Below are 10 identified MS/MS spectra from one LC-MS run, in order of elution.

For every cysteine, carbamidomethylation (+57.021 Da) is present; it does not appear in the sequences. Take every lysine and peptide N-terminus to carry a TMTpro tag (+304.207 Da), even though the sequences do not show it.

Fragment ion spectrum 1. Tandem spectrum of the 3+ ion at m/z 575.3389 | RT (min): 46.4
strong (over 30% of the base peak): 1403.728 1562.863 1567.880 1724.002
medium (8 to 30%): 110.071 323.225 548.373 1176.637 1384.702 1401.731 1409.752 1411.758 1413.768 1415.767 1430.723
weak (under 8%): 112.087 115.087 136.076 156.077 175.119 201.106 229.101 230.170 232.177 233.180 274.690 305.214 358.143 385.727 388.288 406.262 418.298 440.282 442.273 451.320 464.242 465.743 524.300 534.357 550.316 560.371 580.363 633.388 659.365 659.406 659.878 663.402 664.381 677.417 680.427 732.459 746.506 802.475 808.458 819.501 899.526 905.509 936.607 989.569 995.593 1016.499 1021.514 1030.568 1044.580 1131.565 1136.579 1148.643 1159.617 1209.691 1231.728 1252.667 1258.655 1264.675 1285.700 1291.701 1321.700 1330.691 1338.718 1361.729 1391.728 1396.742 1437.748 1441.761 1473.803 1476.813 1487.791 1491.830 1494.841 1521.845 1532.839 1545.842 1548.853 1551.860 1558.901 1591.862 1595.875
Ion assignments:
  451.320 y1
  548.373 y2
  274.690 y2 2+
  677.417 y3
  808.458 y4
  905.509 y5
  1231.728 y8
  659.878 y9 2+
  406.262 b1
  550.316 b3
  663.402 b4
  819.501 b5
  524.300 b7 2+
  1176.637 b8
  659.406 y3-H2O
  1044.580 y6-NH3
  802.475 b5-NH3
  899.526 b6-NH3
  1030.568 b7-NH3
  1159.617 b8-NH3
  1148.643 a8
  1724.002 prec
  112.087 immonium R-NH3
  305.214 whole tag
Matches: {"TSGLRPMEPK": "90%"}
Modifications: only the fixed ones | Formula: C63[13C]14H132N16[15N]4O21S | Matched intensity: 24% | Bonds covered: 9 of 9 | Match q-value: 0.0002 | Observed mass: 1722.995 Da | Residues the ladder does not order: none

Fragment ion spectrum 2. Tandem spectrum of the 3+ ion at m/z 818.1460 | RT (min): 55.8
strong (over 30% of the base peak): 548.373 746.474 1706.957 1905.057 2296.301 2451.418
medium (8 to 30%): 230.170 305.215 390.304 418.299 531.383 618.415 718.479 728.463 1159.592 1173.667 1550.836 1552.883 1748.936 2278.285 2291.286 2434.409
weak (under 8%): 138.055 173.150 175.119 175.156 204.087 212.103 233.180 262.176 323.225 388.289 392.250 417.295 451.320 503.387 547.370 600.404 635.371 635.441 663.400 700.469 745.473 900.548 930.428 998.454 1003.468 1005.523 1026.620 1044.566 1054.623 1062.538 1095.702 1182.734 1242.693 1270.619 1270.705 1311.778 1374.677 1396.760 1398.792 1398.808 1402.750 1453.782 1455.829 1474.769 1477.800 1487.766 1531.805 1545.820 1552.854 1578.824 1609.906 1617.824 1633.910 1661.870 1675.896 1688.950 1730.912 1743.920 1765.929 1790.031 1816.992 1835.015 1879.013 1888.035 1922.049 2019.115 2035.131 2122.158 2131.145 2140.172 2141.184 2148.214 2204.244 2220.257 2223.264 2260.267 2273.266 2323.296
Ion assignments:
  451.320 y1
  548.373 y2
  663.400 y3
  1095.702 y4
  1182.734 y5
  1311.778 y6
  1398.808 y7
  1455.829 y8
  1552.883 y9
  1609.906 y10
  1706.957 y11
  1835.015 y12
  1922.049 y13
  2035.131 y14
  418.299 b1
  531.383 b2
  618.415 b3
  746.474 b4
  900.548 b6
  1054.623 b8
  1270.705 b10
  1790.031 b12
  1905.057 b13
  1688.950 y11-H2O
  1816.992 y12-H2O
  600.404 b3-H2O
  728.463 b4-H2O
  1888.035 b13-NH3
  390.304 a1
  503.387 a2
  718.479 a4
  1026.620 a8
  212.103 int(GPG)
  635.371 int(SKD)
  305.215 whole tag
Matches: {"IISQPGPGSESKDPK": "99%"}
Modifications: only the fixed ones | Formula: C90[13C]21H185N21[15N]6O33 | Matched intensity: 46% | Bonds covered: 14 of 14 | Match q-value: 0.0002 | Observed mass: 2451.416 Da | Residues the ladder does not order: none

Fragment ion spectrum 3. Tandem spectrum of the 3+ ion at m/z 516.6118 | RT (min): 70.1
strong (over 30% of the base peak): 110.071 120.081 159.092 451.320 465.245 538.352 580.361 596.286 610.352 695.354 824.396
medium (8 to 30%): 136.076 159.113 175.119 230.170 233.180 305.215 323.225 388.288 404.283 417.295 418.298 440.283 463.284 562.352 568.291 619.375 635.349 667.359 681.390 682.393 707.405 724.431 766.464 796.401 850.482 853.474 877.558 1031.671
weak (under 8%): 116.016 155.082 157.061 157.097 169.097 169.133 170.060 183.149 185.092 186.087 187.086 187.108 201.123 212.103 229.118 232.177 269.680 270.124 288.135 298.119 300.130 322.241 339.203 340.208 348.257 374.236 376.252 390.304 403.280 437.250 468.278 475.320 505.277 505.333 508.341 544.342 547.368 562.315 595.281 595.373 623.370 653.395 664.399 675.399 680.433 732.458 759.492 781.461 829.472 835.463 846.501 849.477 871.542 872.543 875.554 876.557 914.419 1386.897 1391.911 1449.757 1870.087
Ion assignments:
  451.320 y1
  538.352 y2
  269.680 y2 2+
  724.431 y3
  853.474 y4
  465.245 b1
  596.286 b2
  695.354 b3
  824.396 b4
  707.405 y3-NH3
  835.463 y4-H2O
  437.250 a1
  568.291 a2
  667.359 a3
  796.401 a4
  201.123 int(VE-CO)
  229.118 int(VE)
  159.092 immonium W
  305.215 whole tag
Matches: {"CMVEWSK": "99%"}
Modifications: only the fixed ones | Formula: C56[13C]14H112N12[15N]4O18S2 | Matched intensity: 50% | Bonds covered: 6 of 6 | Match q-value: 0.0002 | Observed mass: 1546.814 Da | Residues the ladder does not order: none

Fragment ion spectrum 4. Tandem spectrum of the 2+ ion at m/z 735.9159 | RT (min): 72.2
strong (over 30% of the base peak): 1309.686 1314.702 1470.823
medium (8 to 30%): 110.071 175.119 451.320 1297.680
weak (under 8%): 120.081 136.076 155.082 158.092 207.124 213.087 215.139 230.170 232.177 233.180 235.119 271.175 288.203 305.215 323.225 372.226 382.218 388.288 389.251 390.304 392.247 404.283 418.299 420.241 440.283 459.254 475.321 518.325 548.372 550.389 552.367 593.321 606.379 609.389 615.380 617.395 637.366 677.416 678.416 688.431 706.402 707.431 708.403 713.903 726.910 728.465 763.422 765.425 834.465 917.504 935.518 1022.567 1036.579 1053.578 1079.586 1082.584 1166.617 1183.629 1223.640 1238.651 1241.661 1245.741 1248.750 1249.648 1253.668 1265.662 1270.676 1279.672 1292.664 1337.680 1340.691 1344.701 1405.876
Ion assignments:
  175.119 y1
  288.203 y2
  389.251 y3
  637.366 y5
  708.403 y6
  765.425 y7
  1022.567 y10
  1079.586 y11
  392.247 b1
  593.321 b4
  706.402 b5
  763.422 b6
  834.465 b7
  935.518 b8
  1082.584 b9
  1183.629 b10
  158.092 y1-NH3
  271.175 y2-NH3
  372.226 y3-NH3
  917.504 b8-H2O
  678.416 a5
  726.910 prec-H2O 2+
  1470.823 prec
  120.081 immonium F
  305.215 whole tag
Matches: {"SGSGLGATFTLR": "90%"}
Modifications: only the fixed ones | Formula: C58[13C]7H108N16[15N]2O20 | Matched intensity: 35% | Bonds covered: 10 of 11 | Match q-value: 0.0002 | Observed mass: 1469.817 Da | Residues the ladder does not order: S3-G4

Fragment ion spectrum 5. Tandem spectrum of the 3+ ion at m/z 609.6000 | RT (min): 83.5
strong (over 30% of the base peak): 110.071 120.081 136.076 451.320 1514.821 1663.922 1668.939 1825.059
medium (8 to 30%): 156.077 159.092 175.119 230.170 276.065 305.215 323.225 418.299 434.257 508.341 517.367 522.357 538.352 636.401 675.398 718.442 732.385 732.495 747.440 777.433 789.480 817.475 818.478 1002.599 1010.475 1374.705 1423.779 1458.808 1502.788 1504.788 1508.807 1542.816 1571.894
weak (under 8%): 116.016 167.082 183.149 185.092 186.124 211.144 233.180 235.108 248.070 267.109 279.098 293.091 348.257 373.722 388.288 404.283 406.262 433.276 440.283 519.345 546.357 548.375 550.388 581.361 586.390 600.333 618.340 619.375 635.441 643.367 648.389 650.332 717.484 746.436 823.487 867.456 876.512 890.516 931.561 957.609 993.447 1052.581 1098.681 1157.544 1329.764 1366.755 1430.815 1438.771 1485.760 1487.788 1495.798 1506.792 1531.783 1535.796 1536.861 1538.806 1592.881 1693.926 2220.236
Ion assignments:
  293.091 y2
  434.257 b1
  618.340 b3
  732.385 b4
  1010.475 b6
  1157.544 b7
  276.065 y2-NH3
  600.333 b3-H2O
  993.447 b6-NH3
  406.262 a1
  120.081 immonium F
  136.076 immonium Y
  305.215 whole tag
Matches: {"EPSNYDFVYDCN": "90%"}
Modifications: only the fixed ones | Formula: C74[13C]7H112N16[15N]2O28S | Matched intensity: 16% | Bonds covered: 6 of 11 | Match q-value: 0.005 | Observed mass: 1825.778 Da | Residues the ladder does not order: P2-S3, Y5-D6, V8-D10, C11-N12
Another precursor seems to contribute: FKVDSSGEIVELAK (4+, m/z 609.36): y1 451.320, y2 522.357, y3 635.441, b4 1098.681, b7 1329.764, b8 1458.808, b9 1571.894

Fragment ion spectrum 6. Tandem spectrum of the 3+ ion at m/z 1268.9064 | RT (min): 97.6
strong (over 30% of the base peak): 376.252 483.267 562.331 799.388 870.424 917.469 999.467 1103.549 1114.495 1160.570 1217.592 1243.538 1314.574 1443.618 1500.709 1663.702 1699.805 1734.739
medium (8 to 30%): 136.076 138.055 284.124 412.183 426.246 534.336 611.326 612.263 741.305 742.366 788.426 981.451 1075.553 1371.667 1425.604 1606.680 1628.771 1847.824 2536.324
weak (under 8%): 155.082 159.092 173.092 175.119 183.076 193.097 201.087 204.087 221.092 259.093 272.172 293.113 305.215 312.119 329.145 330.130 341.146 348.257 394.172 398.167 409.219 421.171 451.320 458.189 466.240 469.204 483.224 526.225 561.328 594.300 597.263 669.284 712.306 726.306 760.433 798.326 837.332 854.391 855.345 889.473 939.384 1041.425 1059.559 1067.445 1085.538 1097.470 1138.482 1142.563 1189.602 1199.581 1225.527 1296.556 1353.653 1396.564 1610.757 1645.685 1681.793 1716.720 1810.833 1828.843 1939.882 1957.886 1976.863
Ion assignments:
  175.119 y1
  272.172 y2
  426.246 y4
  483.267 y5
  611.326 y6
  742.366 y7
  799.388 y8
  870.424 y9
  999.467 y10
  1114.495 y11
  1243.538 y12
  1314.574 y13
  1443.618 y14
  1606.680 y15
  1663.702 y16
  1734.739 y17
  1847.824 y18
  1976.863 y19
  376.252 b1
  562.331 b2
  788.426 b4
  917.469 b5
  1103.549 b6
  1160.570 b7
  1217.592 b8
  1371.667 b10
  1500.709 b11
  1628.771 b12
  1699.805 b13
  1828.843 b14
  1957.886 b15
  409.219 y4-NH3
  466.240 y5-NH3
  594.300 y6-NH3
  981.451 y10-H2O
  1097.470 y11-NH3
  1225.527 y12-H2O
  1296.556 y13-H2O
  1425.604 y14-H2O
  1645.685 y16-H2O
  1716.720 y17-H2O
  1085.538 b6-H2O
  1142.563 b7-H2O
  1199.581 b8-H2O
  1353.653 b10-H2O
  1610.757 b12-H2O
  1681.793 b13-H2O
  1810.833 b14-H2O
  1939.882 b15-H2O
  348.257 a1
  534.336 a2
  760.433 a4
  889.473 a5
  1075.553 a6
  1189.602 a8
  155.082 int(GP)
  173.092 int(AE-CO)
  183.076 int(AE-H2O)
  193.097 int(GY-CO)
  201.087 int(AE)
  221.092 int(GY)
  259.093 int(EE)
  284.124 int(PGE)
  293.113 int(YE)
  312.119 int(AEE-H2O)
  329.145 int(EQA)
  330.130 int(AEE)
  341.146 int(GPGE)
  412.183 int(PGEQ)
  421.171 int(AGYE)
  458.189 int(EQAE)
  612.263 int(PGEQAE)
  136.076 immonium Y
  159.092 immonium W
  305.215 whole tag
Matches: {"AWPEEWGGPGEQAEELAGYEAEDEAGMQGPGPR": "99%"}
Modifications: only the fixed ones | Formula: C159[13C]7H239N41[15N]2O58S | Matched intensity: 91% | Bonds covered: 29 of 32 | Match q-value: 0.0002 | Observed mass: 3803.697 Da | Residues the ladder does not order: P3-E4, P9-G10, P30-G31

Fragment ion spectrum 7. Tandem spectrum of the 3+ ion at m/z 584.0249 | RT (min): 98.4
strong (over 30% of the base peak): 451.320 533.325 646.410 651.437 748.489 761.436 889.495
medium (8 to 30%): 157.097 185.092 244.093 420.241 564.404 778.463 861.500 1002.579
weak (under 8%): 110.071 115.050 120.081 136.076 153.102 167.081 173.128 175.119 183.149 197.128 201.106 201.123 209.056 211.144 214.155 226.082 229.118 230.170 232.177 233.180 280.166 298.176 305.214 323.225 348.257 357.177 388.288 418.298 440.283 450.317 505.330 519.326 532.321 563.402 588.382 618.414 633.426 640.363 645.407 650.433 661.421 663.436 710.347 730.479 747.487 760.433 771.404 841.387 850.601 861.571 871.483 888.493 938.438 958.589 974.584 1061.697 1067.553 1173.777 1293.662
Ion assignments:
  451.320 y1
  564.404 y2
  651.437 y3
  748.489 y4
  861.571 y5
  420.241 b1
  533.325 b2
  646.410 b3
  761.436 b4
  889.495 b5
  1002.579 b6
  633.426 y3-H2O
  730.479 y4-H2O
  871.483 b5-H2O
  505.330 a2
  618.414 a3
  861.500 a5
  974.584 a6
  157.097 int(PS-CO)
  167.081 int(PS-H2O)
  173.128 int(SL-CO)
  183.149 int(LP-CO)
  185.092 int(PS)
  201.123 int(SL)
  211.144 int(LP)
  229.118 int(LD)
  244.093 int(DQ)
  280.166 int(LPS-H2O)
  298.176 int(LPS)
  357.177 int(LDQ)
  305.214 whole tag
Matches: {"DLLDQLPSLK": "99%"}
Modifications: only the fixed ones | Formula: C67[13C]14H138N14[15N]4O23 | Matched intensity: 84% | Bonds covered: 9 of 9 | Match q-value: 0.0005 | Observed mass: 1749.053 Da | Residues the ladder does not order: none

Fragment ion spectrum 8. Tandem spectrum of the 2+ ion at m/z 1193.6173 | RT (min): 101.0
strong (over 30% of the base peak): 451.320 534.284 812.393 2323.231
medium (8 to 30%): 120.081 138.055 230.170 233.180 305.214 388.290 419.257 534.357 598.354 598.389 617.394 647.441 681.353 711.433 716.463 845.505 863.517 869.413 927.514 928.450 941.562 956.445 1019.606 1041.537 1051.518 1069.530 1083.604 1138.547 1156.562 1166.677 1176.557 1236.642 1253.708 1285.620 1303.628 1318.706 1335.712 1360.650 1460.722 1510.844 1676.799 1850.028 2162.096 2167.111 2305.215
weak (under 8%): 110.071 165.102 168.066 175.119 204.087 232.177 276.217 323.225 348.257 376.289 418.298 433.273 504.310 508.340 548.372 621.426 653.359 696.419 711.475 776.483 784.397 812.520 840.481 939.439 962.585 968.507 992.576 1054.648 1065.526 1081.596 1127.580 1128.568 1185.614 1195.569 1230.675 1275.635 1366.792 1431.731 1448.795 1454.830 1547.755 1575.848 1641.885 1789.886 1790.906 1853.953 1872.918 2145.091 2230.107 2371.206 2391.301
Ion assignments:
  451.320 y1
  598.354 y2
  711.433 y3
  840.481 y4
  927.514 y5
  1083.604 y7
  1230.675 y8
  419.257 b1
  534.284 b2
  681.353 b3
  812.393 b4
  869.413 b5
  956.445 b6
  1069.530 b7
  1156.562 b8
  1303.628 b9
  1360.650 b10
  534.357 y2-CH4SO
  647.441 y3-CH4SO
  776.483 y4-CH4SO
  863.517 y5-CH4SO
  962.585 y6-CH4SO
  1019.606 y7-CH4SO
  1166.677 y8-CH4SO
  1253.708 y9-CH4SO
  1366.792 y10-CH4SO
  1510.844 y12-CH4SO
  1641.885 y13-CH4SO
  1051.518 b7-H2O
  1138.547 b8-H2O
  1285.620 b9-H2O
  653.359 a3
  784.397 a4
  928.450 a6
  1041.537 a7
  1128.568 a8
  1275.635 a9
  120.081 immonium F
  305.214 whole tag
Matches: {"NDFMGSLSFGVSELM(ox)K": "99%"}
Modifications: oxidation on M15 | Formula: C93[13C]14H170N20[15N]4O32S2 | Matched intensity: 51% | Bonds covered: 15 of 15 | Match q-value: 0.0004 | Observed mass: 2385.220 Da | Residues the ladder does not order: none

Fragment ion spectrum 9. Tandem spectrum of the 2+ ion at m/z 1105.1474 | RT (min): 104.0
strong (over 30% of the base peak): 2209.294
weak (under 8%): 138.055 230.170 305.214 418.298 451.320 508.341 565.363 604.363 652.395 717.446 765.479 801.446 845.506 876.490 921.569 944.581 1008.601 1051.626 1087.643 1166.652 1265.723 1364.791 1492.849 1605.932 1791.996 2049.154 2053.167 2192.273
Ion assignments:
  1051.626 y10
  1166.652 y11
  1265.723 y12
  1364.791 y13
  1492.849 y14
  1605.932 y15
  1791.996 y17
  418.298 b1
  604.363 b3
  717.446 b4
  845.506 b5
  944.581 b6
  2209.294 prec
  305.214 whole tag
Matches: {"LGEIQVVDANSLLAPLPR": "90%"}
Modifications: only the fixed ones | Formula: C93[13C]7H170N24[15N]2O29 | Matched intensity: 73% | Bonds covered: 7 of 17 | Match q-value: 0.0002 | Observed mass: 2208.280 Da | Residues the ladder does not order: G2-E3, A9-R18

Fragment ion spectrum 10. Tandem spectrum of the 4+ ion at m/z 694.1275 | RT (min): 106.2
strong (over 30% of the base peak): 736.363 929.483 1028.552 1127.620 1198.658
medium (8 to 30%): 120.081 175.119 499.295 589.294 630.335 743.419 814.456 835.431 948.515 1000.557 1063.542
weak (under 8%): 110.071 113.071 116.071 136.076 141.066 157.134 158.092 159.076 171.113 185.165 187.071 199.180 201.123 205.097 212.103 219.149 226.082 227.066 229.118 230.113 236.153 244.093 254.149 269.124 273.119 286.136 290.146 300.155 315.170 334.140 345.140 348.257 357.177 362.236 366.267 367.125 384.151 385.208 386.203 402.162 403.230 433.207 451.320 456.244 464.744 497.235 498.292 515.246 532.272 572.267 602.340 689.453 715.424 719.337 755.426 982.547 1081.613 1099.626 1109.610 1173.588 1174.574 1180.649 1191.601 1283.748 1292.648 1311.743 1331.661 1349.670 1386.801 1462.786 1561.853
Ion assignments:
  175.119 y1
  290.146 y2
  403.230 y3
  532.272 y4
  589.294 y5
  736.363 y6
  835.431 y7
  948.515 y8
  1063.542 y9
  1191.601 y10
  1292.648 y11
  1349.670 y12
  362.236 b1
  499.295 b2
  630.335 b3
  743.419 b4
  814.456 b5
  929.483 b6
  1028.552 b7
  1127.620 b8
  1198.658 b9
  1311.743 b10
  158.092 y1-NH3
  273.119 y2-NH3
  386.203 y3-NH3
  515.246 y4-NH3
  572.267 y5-NH3
  719.337 y6-NH3
  1173.588 y10-H2O
  1174.574 y10-NH3
  1331.661 y12-H2O
  456.244 b6-H2O 2+
  1109.610 b8-H2O
  1180.649 b9-H2O
  602.340 a3
  715.424 a4
  1000.557 a7
  1099.626 a8
  1283.748 a10
  141.066 int(GT-H2O)
  159.076 int(GT)
  171.113 int(VA)
  187.071 int(AD)
  201.123 int(DI-CO)
  205.097 int(FG)
  212.103 int(TQ-H2O)
  229.118 int(DI)
  230.113 int(TQ)
  244.093 int(QD)
  300.155 int(LAD)
  334.140 int(FGE)
  345.140 int(TQD)
  357.177 int(QDI)
  385.208 int(ADVV)
  402.162 int(GTQD)
  433.207 int(VFGE)
  110.071 immonium H
  120.081 immonium F
Matches: {"GHMLADVVAIIGTQDIVFGEIDR": "99%"}
Modifications: only the fixed ones | Formula: C117[13C]7H202N30[15N]2O37S | Matched intensity: 90% | Bonds covered: 22 of 22 | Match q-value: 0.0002 | Observed mass: 2772.481 Da | Residues the ladder does not order: none

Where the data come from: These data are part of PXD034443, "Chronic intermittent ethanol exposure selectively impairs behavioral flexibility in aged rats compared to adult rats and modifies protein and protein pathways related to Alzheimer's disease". Sample from Rattus norvegicus. Sample conditions: material: hippocampus; time: young adult (8 weeks old at start); tmt mix: ethanol gavage and water gavage rats; fraction: 9. For digestion, trypsin was used. The instrument in this experiment was Q Exactive HF.